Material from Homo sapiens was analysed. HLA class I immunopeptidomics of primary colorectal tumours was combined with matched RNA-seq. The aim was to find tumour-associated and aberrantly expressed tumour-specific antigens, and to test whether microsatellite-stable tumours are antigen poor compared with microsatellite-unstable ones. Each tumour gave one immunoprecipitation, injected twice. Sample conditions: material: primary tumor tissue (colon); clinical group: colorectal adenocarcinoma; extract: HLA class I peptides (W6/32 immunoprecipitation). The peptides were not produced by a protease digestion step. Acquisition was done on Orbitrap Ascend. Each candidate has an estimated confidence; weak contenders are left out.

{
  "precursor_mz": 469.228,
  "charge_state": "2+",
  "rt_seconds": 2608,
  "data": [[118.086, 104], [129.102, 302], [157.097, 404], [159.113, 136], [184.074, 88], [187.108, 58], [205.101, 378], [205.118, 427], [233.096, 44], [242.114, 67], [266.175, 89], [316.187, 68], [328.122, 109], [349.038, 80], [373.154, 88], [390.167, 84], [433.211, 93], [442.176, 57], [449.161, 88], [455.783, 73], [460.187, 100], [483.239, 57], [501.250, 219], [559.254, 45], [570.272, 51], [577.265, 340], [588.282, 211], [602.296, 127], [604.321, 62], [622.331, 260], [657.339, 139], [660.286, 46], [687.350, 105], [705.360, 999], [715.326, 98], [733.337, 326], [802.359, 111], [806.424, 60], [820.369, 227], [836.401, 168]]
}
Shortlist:
  TMKPGSMSV, very high, 99%
Molecular formula: C38H68N10O13S2
Calculated mass: 936.4409 Da
Share of listed intensity explained: 58%
Organism: Homo sapiens
Neutral mass: 936.441 Da
Fragment ions:
118.09 → y1
187.11 → y2-H2O
205.10 → a2
205.12 → y2
233.10 → b2
242.11 → internal PGS
373.15 → internal PGSM
460.19 → internal PGSMS
559.25 → y6-H2O
577.27 → y6
602.30 → b6
687.35 → y7-H2O
705.36 → y7
715.33 → b7-H2O
733.34 → b7
802.36 → b8-H2O
820.37 → b8
836.40 → y8